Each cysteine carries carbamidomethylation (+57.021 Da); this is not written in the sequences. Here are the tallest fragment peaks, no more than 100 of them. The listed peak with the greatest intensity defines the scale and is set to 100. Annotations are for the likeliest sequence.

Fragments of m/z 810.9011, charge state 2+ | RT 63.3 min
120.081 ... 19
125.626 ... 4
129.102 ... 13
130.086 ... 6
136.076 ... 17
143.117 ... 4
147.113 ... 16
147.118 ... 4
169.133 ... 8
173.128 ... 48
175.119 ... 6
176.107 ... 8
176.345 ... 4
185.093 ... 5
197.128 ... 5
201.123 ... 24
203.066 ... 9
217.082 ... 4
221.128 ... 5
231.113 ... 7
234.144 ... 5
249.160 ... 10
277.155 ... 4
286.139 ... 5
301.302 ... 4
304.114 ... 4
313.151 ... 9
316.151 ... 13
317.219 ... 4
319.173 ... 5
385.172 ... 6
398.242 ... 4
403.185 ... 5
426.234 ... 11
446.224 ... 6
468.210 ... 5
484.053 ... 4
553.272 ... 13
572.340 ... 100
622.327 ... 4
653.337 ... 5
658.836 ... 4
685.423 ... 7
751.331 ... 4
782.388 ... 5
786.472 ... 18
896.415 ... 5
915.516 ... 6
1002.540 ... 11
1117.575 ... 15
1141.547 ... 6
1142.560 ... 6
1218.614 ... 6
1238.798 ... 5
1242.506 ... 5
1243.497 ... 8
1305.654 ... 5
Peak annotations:
  147.113 y1 +K
  572.340 y6
  685.423 y7 +I
  786.472 y8 +T
  915.516 y9 +E
  1002.540 y10 +S
  1117.575 y11 +D
  1218.614 y12 +T
  1305.654 y13 +S
  201.123 b2 +SL
  316.151 b3 +D
  403.185 b4 +S
  129.102 y1-H2O
  130.086 y1-NH3
  385.172 b4-H2O
  173.128 a2
  185.093 int PS
  203.066 int DS
  217.082 int TD
  304.114 int DST
  313.151 int PSGA
  426.234 int PSGAL
Possible identities:
#1 SLDSTDSETIPSGALK	0.99
Mods: none | Formula: C67H113N17O29 | Precursor error: -0.8 ppm | Protein: WD repeat-containing protein 44 (wdr44, A0A8C4DL46) | Residues: 864-879 | Taxon: Dicentrarchus labrax | Measured neutral mass: 1619.788 Da

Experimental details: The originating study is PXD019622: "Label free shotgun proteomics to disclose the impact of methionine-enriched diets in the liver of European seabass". Sample origin: Dicentrarchus labrax. The sample: material: liver; time: 85 days of feeding. Digestion: trypsin. Data acquired on Q Exactive.